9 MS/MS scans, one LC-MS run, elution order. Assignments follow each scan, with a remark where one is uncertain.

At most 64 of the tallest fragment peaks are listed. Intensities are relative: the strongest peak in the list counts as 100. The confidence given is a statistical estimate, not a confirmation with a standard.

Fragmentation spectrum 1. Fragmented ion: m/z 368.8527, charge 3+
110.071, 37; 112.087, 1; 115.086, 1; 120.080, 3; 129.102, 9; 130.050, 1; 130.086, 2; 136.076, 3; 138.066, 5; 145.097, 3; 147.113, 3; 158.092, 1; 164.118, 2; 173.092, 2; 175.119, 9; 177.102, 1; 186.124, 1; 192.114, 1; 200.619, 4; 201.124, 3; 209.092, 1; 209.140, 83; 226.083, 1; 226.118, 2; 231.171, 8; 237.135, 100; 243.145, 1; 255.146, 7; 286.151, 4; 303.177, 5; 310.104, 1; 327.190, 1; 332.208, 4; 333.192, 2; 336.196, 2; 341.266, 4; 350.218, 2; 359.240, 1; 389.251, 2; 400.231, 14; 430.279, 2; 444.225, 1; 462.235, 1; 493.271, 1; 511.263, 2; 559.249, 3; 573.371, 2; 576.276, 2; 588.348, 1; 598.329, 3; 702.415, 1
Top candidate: KGFENEPQR [90%]
Chemical formula: C47H73N15O16
Calculated mass: 1103.5360 Da
Error: +0.3 ppm
Bond coverage: 7 of 8
Precursor neutral mass: 1103.536 Da
Termini: one end was not made by the enzyme
Order not fixed by the main ion series: K1-G2
Assignments: 175.119 is y1, 303.177 is y2, 400.231 is y3, 200.619 is y3++, 186.124 is b2, 333.192 is b3, 462.235 is b4, 576.276 is b5, 158.092 is y1-NH3, 286.151 is y2-NH3, 511.263 is y4-H2O, 444.225 is b4-H2O, 559.249 is b5-NH3, 112.087 is immonium R-NH3, 120.080 is immonium F

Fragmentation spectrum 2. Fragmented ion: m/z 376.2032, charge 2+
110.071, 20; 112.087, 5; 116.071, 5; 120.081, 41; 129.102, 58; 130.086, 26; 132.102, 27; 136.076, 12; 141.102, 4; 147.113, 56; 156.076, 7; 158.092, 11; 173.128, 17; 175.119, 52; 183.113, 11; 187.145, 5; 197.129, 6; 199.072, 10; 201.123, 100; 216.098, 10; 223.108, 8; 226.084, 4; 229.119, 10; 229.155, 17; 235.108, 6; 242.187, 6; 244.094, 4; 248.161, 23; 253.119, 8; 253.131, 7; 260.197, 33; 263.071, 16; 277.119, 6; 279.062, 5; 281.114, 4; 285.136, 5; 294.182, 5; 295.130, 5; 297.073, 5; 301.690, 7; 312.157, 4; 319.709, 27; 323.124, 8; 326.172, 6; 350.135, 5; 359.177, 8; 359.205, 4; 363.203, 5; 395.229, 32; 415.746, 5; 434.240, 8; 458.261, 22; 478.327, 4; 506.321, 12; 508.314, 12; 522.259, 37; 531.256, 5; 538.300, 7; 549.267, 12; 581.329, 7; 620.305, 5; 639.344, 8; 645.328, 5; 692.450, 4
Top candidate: unassigned
Precursor neutral mass: 750.392 Da

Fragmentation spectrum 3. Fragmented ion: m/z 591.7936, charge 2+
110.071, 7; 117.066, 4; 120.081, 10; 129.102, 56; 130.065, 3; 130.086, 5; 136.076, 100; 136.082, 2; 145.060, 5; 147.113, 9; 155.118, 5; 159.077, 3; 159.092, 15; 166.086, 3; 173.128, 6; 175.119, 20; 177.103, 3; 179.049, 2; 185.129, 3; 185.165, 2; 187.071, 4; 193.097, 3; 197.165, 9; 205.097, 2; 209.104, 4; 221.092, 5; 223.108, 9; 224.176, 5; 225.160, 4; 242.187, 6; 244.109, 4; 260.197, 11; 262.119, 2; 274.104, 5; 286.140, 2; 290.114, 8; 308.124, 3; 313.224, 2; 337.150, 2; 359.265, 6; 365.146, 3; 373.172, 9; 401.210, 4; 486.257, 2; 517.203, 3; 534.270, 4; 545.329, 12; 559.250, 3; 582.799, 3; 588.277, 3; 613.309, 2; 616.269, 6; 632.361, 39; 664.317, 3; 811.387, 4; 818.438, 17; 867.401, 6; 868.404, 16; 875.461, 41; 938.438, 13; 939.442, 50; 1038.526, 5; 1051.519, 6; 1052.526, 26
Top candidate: GSYGWSGEVIK [99%]
Chemical formula: C54H79N13O17
Calculated mass: 1181.5717 Da
Error: +0.8 ppm
Bond coverage: 8 of 10
Precursor neutral mass: 1181.573 Da
Termini: one end was not made by the enzyme
Order not fixed by the main ion series: G1-S2, G7-E8
Assignments: 147.113 is y1, 260.197 is y2, 359.265 is y3, 545.329 is y5, 632.361 is y6, 818.438 is y7, 875.461 is y8, 1038.526 is y9, 145.060 is b2, 308.124 is b3, 365.146 is b4, 129.102 is y1-H2O, 130.086 is y1-NH3, 242.187 is y2-H2O, 401.210 is y7-NH3++, 290.114 is b3-H2O, 117.066 is a2, 337.150 is a4, 159.077 is internal GE-CO, 187.071 is internal GE, 193.097 is internal YG-CO, 221.092 is internal YG, 244.109 is internal GW, 274.104 is internal SGE, 286.140 is internal GEV, 373.172 is internal SGEV, 136.076 is immonium Y, 159.092 is immonium W

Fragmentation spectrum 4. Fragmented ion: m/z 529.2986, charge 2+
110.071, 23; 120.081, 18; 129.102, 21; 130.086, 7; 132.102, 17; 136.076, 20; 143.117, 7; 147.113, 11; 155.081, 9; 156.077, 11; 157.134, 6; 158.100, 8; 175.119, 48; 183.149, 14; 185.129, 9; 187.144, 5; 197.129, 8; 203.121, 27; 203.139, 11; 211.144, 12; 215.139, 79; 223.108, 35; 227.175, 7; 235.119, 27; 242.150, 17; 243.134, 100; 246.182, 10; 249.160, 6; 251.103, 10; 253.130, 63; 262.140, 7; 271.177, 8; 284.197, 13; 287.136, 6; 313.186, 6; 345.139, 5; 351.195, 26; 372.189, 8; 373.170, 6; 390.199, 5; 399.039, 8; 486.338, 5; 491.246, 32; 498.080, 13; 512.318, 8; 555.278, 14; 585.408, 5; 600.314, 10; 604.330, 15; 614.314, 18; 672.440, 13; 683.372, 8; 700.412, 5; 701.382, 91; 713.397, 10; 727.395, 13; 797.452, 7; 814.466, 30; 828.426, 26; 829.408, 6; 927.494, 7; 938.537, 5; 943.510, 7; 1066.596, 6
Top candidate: LELPLTQDK isolated at M+1 [90%]
Chemical formula: C47H81N11O16
Calculated mass: 1055.5863 Da
Bond coverage: 8 of 8
Precursor neutral mass: 1056.583 Da (M+1 peak)
Order not fixed by the main ion series: none
Assignments: 147.113 is y1, 262.140 is y2, 390.199 is y3, 491.246 is y4, 604.330 is y5, 701.382 is y6, 351.195 is y6++, 814.466 is y7, 943.510 is y8, 243.134 is b2, 129.102 is y1-H2O, 130.086 is y1-NH3, 372.189 is y3-H2O, 373.170 is y3-NH3, 683.372 is y6-H2O, 215.139 is a2, 183.149 is internal LP-CO, 211.144 is internal LP, 345.139 is internal TQD, 555.278 is internal PLTQD

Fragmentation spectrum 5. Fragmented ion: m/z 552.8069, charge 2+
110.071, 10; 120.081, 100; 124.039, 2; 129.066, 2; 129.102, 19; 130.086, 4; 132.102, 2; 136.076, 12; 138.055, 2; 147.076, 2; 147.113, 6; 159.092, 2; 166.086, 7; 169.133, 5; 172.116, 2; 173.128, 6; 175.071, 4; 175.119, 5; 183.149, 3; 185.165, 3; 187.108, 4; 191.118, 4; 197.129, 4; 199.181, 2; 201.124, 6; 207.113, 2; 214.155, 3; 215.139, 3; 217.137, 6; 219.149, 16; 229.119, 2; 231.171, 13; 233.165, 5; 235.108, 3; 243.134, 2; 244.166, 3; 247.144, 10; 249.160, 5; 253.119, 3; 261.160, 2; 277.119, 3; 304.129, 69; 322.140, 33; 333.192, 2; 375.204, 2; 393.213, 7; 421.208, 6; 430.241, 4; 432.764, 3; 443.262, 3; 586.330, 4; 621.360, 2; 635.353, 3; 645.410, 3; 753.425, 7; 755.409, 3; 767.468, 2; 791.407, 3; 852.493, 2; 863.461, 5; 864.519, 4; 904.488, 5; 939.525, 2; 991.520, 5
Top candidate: LSLARPDVSF [80%] or other [20%]
Precursor neutral mass: 1103.599 Da
Assignments: 166.086 is y1, 253.119 is y2, 791.407 is y7, 904.488 is y8, 991.520 is y9, 201.124 is b2, 753.425 is b7, 852.493 is b8, 939.525 is b9, 235.108 is y2-H2O, 173.128 is a2, 120.081 is immonium F

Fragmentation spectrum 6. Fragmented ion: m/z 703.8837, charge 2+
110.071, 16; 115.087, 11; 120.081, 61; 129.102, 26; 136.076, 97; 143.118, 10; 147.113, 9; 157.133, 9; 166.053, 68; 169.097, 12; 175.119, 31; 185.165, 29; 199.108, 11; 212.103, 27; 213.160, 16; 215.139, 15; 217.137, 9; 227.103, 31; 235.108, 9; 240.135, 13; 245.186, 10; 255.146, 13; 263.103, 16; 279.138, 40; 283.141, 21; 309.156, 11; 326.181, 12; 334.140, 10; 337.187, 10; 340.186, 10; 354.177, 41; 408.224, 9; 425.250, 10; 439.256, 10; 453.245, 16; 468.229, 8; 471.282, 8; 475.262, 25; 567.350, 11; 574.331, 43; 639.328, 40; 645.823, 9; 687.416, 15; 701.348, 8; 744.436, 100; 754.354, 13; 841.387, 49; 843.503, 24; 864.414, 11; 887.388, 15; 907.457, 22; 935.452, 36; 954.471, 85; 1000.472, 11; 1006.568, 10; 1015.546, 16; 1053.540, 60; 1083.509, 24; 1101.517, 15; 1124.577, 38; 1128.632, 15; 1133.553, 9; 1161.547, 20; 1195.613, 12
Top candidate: VLEGYKPDLIIM[Oxidation] [40%] or other [60%]
Precursor neutral mass: 1405.753 Da
Assignments: 166.053 is y1, 279.138 is y2, 213.160 is b2, 1015.546 is b9, 1128.632 is b10, 215.139 is y2-CH4SO, 185.165 is a2, 439.256 is internal PDLI, 136.076 is immonium Y

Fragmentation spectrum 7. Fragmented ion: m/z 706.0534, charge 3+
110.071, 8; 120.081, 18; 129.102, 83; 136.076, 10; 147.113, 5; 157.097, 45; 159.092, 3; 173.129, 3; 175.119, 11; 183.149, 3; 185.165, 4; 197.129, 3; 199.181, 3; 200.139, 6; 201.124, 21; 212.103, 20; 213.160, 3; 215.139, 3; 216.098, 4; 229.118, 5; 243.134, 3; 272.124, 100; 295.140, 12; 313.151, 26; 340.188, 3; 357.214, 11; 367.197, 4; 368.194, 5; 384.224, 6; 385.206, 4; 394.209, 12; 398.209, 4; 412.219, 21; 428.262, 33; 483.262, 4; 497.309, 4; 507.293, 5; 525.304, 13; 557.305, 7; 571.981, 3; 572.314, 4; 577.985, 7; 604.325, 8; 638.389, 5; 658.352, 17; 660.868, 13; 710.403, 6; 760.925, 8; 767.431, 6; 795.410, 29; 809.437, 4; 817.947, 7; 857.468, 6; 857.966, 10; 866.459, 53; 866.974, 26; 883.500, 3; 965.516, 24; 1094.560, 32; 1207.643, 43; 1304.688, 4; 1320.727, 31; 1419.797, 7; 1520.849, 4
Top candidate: GVDLPNTVILEVAHTEPGVR [99%]
Chemical formula: C93H154N26O30
Calculated mass: 2115.1324 Da
Error: +2.8 ppm
Bond coverage: 15 of 19
Precursor neutral mass: 2115.138 Da
Termini: one end was not made by the enzyme
Order not fixed by the main ion series: G1-V2, V12-A13, P17-V19
Assignments: 175.119 is y1, 428.262 is y4, 557.305 is y5, 658.352 is y6, 795.410 is y7, 398.209 is y7++, 965.516 is y9, 483.262 is y9++, 1094.560 is y10, 1207.643 is y11, 604.325 is y11++, 1320.727 is y12, 660.868 is y12++, 1419.797 is y13, 710.403 is y13++, 1520.849 is y14, 760.925 is y14++, 817.947 is y15++, 157.097 is b2, 272.124 is b3, 385.206 is b4, 809.437 is y15-NH3++, 857.468 is y16-H2O++, 857.966 is y16-NH3++, 367.197 is b4-H2O, 129.102 is a2, 357.214 is a4, 173.129 is internal TV-CO, 185.165 is internal VI-CO, 201.124 is internal TV, 212.103 is internal PN, 213.160 is internal VI, 215.139 is internal LE-CO, 216.098 is internal NT, 229.118 is internal DL, 243.134 is internal LE, 295.140 is internal PNT-H2O, 313.151 is internal PNT, 412.219 is internal PNTV, 525.304 is internal PNTVI, 638.389 is internal PNTVIL, 110.071 is immonium H

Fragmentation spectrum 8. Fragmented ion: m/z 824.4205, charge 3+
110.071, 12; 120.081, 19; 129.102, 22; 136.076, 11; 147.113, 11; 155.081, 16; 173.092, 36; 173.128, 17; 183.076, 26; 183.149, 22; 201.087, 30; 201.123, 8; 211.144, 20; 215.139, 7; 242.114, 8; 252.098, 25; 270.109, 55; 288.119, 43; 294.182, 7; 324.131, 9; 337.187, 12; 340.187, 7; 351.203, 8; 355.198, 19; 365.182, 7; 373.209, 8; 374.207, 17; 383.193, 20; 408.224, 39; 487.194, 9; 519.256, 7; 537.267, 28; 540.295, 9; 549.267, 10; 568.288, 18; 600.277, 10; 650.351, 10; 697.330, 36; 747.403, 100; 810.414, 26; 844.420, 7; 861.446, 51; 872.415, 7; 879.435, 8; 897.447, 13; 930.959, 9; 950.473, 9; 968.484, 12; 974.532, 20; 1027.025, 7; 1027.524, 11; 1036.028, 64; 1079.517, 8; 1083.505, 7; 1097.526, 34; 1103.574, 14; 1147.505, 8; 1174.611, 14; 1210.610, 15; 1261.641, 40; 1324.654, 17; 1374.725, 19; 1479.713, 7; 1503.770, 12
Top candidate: EASLPLYGHEISAEINPLEGGFK [99%]
Chemical formula: C112H171N27O36
Calculated mass: 2470.2380 Da
Error: +0.7 ppm
Bond coverage: 18 of 22
Precursor neutral mass: 2470.240 Da
Termini: one end was not made by the enzyme
Order not fixed by the main ion series: E1-A2, P5-L6, Y7-H9
Assignments: 147.113 is y1, 294.182 is y2, 351.203 is y3, 408.224 is y4, 537.267 is y5, 650.351 is y6, 747.403 is y7, 374.207 is y7++, 861.446 is y8, 974.532 is y9, 1103.574 is y10, 1174.611 is y11, 1261.641 is y12, 1374.725 is y13, 1503.770 is y14, 930.959 is y17++, 1036.028 is y19++, 201.087 is b2, 288.119 is b3, 968.484 is b9, 1097.526 is b10, 549.267 is b10++, 1210.610 is b11, 129.102 is y1-H2O, 519.256 is y5-H2O, 844.420 is y8-NH3, 1027.025 is y19-H2O++, 1027.524 is y19-NH3++, 183.076 is b2-H2O, 270.109 is b3-H2O, 383.193 is b4-H2O, 950.473 is b9-H2O, 1079.517 is b10-H2O, 1479.713 is b14-H2O, 173.092 is a2, 173.128 is internal SL-CO, 183.149 is internal LP-CO, 201.123 is internal SL, 211.144 is internal LP, 324.131 is internal GHE, 340.187 is internal PLE, 487.194 is internal YGHE, 568.288 is internal PLYGH, 697.330 is internal PLYGHE, 110.071 is immonium H, 120.081 is immonium F, 136.076 is immonium Y

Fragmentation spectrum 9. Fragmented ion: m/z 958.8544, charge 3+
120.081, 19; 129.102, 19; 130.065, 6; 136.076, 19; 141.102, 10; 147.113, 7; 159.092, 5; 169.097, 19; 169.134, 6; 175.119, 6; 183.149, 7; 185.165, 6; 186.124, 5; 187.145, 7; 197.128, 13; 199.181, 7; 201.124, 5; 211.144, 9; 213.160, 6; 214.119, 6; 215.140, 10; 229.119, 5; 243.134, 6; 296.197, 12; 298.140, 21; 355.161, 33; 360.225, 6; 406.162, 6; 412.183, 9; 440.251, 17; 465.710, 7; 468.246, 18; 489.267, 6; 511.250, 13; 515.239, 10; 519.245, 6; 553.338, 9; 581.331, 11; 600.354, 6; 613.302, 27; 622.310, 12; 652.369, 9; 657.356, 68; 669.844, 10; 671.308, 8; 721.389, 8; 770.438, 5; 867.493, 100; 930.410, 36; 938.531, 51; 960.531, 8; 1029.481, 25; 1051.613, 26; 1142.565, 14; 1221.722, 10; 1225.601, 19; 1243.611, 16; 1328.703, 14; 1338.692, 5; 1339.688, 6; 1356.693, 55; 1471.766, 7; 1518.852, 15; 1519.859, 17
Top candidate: N[Deamidated]GNRLDAGMVLTLPAEGLLAPLPAENVK [90%] or NGN[Deamidated]RLDAGMVLTLPAEGLLAPLPAENVK [5%]
Chemical formula: C126H212N34O40S
Calculated mass: 2873.5321 Da
Error: +3.2 ppm
Bond coverage: 15 of 27
Precursor neutral mass: 2873.541 Da
Order not fixed by the main ion series: N1-D6, A7-M9, P14-E16, G17-L18, P23-A24, N26-V27
Assignments under the best match: 147.113 is y1, 360.225 is y3, 489.267 is y4, 657.356 is y6, 770.438 is y7, 867.493 is y8, 938.531 is y9, 1051.613 is y10, 1221.722 is y12, 1518.852 is y15, 671.308 is b6, 930.410 is b9, 465.710 is b9++, 1029.481 is b10, 515.239 is b10++, 1142.565 is b11, 1243.611 is b12, 622.310 is b12++, 1356.693 is b13, 129.102 is y1-H2O, 1225.601 is b12-H2O, 613.302 is b12-H2O++, 1338.692 is b13-H2O, 669.844 is b13-H2O++, 1328.703 is a13, 141.102 is internal PA-CO, 169.097 is internal PA, 183.149 is internal LP-CO, 185.165 is internal VL-CO, 186.124 is internal NV-CO, 187.145 is internal LT-CO, 197.128 is internal LT-H2O, 201.124 is internal LD-CO, 211.144 is internal LP, 213.160 is internal VL, 214.119 is internal NV, 215.140 is internal LT, 229.119 is internal LD, 298.140 is internal PAE, 355.161 is internal PAEG, 412.183 is internal PAEN, 468.246 is internal PAEGL, 511.250 is internal PAENV, 581.331 is internal PAEGLL, 1339.688 is b13-H2O iso1, 1519.859 is y15 iso1

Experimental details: Protein cleavage by trypsin. Peptides were fragmented with HCD and the spectra were recorded on Orbitrap Exploris 480.